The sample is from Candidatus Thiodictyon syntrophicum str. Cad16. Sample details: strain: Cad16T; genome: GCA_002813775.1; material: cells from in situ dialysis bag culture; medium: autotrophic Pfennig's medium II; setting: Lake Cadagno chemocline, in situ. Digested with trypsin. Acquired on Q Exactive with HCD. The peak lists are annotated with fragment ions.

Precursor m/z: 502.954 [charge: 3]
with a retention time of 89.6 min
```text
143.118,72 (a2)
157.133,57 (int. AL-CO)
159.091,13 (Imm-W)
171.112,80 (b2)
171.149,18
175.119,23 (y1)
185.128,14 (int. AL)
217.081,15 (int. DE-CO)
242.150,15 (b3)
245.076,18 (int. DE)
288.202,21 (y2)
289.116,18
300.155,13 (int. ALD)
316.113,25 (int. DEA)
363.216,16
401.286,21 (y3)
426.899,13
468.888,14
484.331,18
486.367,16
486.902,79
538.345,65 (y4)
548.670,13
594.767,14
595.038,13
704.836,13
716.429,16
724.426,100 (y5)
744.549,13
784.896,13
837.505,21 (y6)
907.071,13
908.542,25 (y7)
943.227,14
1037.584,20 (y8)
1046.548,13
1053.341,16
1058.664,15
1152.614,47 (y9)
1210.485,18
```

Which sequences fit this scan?
1) VAALDEALWHLLR (prob. 99%)